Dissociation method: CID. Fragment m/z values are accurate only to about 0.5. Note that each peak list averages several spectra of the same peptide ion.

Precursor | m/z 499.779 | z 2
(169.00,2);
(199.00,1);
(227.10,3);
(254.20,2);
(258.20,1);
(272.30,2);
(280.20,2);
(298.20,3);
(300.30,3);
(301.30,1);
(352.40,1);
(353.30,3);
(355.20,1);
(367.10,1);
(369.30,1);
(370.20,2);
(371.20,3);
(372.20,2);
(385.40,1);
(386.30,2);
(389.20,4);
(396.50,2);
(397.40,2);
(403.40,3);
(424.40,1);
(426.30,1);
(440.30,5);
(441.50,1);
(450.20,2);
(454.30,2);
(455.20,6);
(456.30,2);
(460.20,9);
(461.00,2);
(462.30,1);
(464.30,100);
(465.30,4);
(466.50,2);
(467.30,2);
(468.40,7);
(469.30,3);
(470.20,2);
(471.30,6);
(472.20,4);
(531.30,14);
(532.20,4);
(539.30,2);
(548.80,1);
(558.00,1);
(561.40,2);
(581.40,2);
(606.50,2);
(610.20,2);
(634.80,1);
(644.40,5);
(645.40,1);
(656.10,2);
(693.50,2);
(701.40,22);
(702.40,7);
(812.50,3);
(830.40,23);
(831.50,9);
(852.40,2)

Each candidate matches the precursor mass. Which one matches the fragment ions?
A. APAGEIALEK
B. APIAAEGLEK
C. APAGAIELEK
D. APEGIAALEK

Choice D, APEGIAALEK. Ion matches (b and y): 10 for A, 8 for B, 7 for C and 14 for D.

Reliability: 0.99
Fragment annotation: y9^2 464.30 | y8 830.40 | y7 701.40 | y5 531.30 | y4 460.20 | y8 13C 831.50 | y7 13C 702.40 | y6 644.40 | y3 389.20 | y5 13C 532.20 | b3 298.20 | y8-H2O 812.50 | y3-H2O 371.20 | b2 169.00 | b9 852.40 | b5-H2O 450.20 | b6 539.30 | y6 13C 645.40